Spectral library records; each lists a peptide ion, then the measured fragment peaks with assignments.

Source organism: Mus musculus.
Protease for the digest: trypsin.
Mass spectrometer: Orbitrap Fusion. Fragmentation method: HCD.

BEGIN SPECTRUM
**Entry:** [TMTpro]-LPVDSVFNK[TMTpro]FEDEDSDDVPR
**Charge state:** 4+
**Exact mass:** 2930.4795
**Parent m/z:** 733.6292
    120.081:449 [imm(F)]
    136.076:121
    149.534:116
    149.541:148
    149.548:298
    149.554:234
    149.561:750
    149.569:540
    149.576:262
    149.583:254
    149.590:144
    149.610:102
    149.616:93
    173.502:141
    175.119:111 [y1]
    197.129:165
    230.170:115
    255.145:92 [y2-NH3]
    258.180:216
    272.173:124 [y2]
    288.204:97
    292.130:137
    305.216:261 [intact tag]
    363.167:109
    371.241:148 [y3]
    388.288:144
    390.305:114 [a1]
    409.210:1000
    418.301:597 [b1]
    427.220:457
    451.322:871
    486.268:104 [y4]
    522.294:382
    540.304:129
    548.376:110
    564.407:467
    614.425:97 [b3]
    632.433:142
    634.372:112
    635.444:622
    688.330:105 [y6]
    694.421:101 [FNK[TMTpro] internal]
    729.448:230 [b4]
    746.475:122
    751.427:98
    763.503:215
    766.871:89
    775.501:120
    798.471:317 [b5-H2O]
    816.479:354 [b5]
    897.545:118 [b6-H2O]
    902.464:95
    915.551:125 [b6]
    926.568:400
    932.400:99 [y8]
    935.449:132 [y13^2+]
    976.154:92
    1008.980:108 [y14^2+]
    1022.528:98
    1047.421:153 [y9]
    1210.631:101
    1323.534:210 [y11]
    1583.189:95
    1848.994:99
END SPECTRUM
How sure: very high, 99%

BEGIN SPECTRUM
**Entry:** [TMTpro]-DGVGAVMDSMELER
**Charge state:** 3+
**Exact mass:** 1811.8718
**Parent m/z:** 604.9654
    102.055:151 [imm(E)]
    104.053:227 [imm(M)]
    110.072:74
    120.081:162
    136.076:115
    155.082:81
    155.119:99
    173.497:925
    173.506:205
    175.119:329 [y1]
    186.124:78
    203.122:77
    214.120:67 [GVG internal]
    217.082:140
    230.171:63
    247.076:90 [MD internal]
    304.162:89 [y2]
    305.217:114 [intact tag]
    348.124:81 [SME internal]
    369.266:84
    388.291:69
    402.236:72
    417.247:137 [y3]
    419.786:65
    420.244:145 [b1]
    433.277:151
    434.257:69
    447.190:91
    451.323:613
    476.662:67
    476.704:66
    476.742:63
    477.266:304 [b2]
    484.309:71
    546.289:219 [y4]
    546.359:218
    548.337:102 [a3]
    548.832:167
    564.408:124
    576.333:149 [b3]
    580.365:141
    612.861:152
    624.390:62
    633.356:920 [b4]
    659.447:149
    676.397:204 [a5]
    677.331:194 [y5]
    703.388:90
    704.393:1000 [b5]
    709.409:67
    728.467:101
    735.388:71
    764.363:532 [y6]
    792.410:252
    803.461:326 [b6]
    824.435:134
    875.519:158
    879.390:640 [y7]
    905.491:154
    1007.484:78
    1010.431:698 [y8]
    1109.500:175 [y9]
    1211.057:61
    1615.056:72
END SPECTRUM
How sure: very high, 99%

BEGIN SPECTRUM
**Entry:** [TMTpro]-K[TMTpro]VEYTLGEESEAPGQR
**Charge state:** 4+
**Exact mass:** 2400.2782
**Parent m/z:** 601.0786
    102.055:297 [imm(E)]
    110.071:99
    136.076:138 [imm(Y)]
    159.076:90 [GE-CO internal]
    170.045:48
    171.077:48
    173.498:180
    175.119:192 [y1]
    187.071:164 [GE internal]
    189.087:57 [ES-CO internal]
    199.071:127 [ES-H2O internal]
    217.082:121 [ES internal]
    229.129:268 [y4^2+]
    230.170:78
    241.082:61 [EE-H2O internal]
    259.092:48 [EE internal]
    283.140:94 [PGQ internal]
    305.216:49 [intact tag]
    310.103:59
    328.114:67
    360.199:122 [y3]
    369.263:147 [b1^2+]
    404.581:61
    410.587:57
    418.300:65
    418.797:186 [b2^2+]
    432.945:41
    440.226:177 [y4-NH3]
    451.321:183
    457.252:1000 [y4]
    482.817:83
    483.319:564 [b3^2+]
    510.280:55
    511.261:41 [y5-NH3]
    528.289:559 [y5]
    550.854:151
    564.850:505 [b4^2+]
    593.362:163
    606.369:453 [b5-H2O^2+]
    609.390:78
    610.392:80
    614.873:92
    615.374:978 [b5^2+]
    648.916:41
    657.332:209 [y6]
    657.919:119
    662.910:123 [b6-H2O^2+]
    671.916:344 [b6^2+]
    692.397:51
    699.929:72
    700.427:523 [b7^2+]
    744.364:462 [y7]
    750.951:110
    764.449:56
    764.949:387 [b8^2+]
    829.469:134 [b9^2+]
    855.397:109 [y8-H2O]
    863.979:99 [b10-H2O^2+]
    872.980:45 [b10^2+]
    873.406:165 [y8]
    949.480:86
    950.482:116
    1059.469:136 [y10]
    1368.767:41
END SPECTRUM
How sure: very high, 99%